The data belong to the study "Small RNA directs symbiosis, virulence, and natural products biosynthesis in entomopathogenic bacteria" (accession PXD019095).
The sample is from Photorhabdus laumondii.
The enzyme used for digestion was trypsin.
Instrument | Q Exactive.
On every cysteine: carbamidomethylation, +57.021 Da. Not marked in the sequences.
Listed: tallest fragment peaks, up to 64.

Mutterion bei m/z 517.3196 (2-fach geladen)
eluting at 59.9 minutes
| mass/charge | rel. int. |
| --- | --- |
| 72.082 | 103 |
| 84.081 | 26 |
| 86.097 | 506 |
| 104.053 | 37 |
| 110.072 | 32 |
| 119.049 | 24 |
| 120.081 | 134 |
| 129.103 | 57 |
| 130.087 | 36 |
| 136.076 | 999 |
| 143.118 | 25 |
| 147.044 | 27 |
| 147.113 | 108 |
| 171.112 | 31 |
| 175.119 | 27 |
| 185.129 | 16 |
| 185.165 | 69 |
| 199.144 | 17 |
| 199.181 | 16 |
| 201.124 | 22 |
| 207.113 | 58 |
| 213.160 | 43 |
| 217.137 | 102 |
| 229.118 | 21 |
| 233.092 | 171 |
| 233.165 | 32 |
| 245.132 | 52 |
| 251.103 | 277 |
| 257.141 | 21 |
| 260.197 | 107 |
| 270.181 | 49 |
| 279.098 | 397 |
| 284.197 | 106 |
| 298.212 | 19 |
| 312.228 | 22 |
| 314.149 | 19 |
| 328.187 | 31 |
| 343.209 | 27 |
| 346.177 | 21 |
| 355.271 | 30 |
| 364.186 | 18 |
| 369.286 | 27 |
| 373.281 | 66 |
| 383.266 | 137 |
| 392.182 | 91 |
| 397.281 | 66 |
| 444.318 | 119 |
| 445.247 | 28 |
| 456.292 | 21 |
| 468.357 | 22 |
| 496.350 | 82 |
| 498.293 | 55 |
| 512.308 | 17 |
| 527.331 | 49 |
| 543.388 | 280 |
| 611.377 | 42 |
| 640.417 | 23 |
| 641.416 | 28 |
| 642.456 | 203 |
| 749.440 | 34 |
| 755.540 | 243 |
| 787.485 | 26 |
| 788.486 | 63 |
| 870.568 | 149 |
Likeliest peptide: YDLVVALIK
Match probability: 99%
Lower-ranked matches: nothing close
Modified residues: none
Chemical formula: C50H84N10O13
Error: +2.6 ppm
Matched intensity: 77%
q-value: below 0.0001
Protein's organism: Photorhabdus laumondii
Measured neutral mass: 1032.625 Da
Peak identities: {"immonium V": 72.082, "immonium K-NH3": 84.081, "immonium L/I": 86.097, "y1-H2O": 129.103, "y1-NH3": 130.087, "immonium Y": 136.076, "internal VA-CO": 143.118, "y1": 147.113, "internal VA": 171.112, "internal AL": 185.129, "internal LV-CO": 185.165, "internal VV": 199.144, "internal DL-CO": 201.124, "internal LV": 213.160, "internal DL": 229.118, "a2": 251.103, "y2": 260.197, "internal VVA": 270.181, "b2": 279.098, "internal VAL": 284.197, "internal ALI": 298.212, "internal LVV": 312.228, "internal DLV": 328.187, "y3-H2O": 355.271, "a3": 364.186, "y3": 373.281, "internal LVVA": 383.266, "b3": 392.182, "internal VALI": 397.281, "y4": 444.318, "y5": 543.388, "y6": 642.456, "y7": 755.540, "y8": 870.568}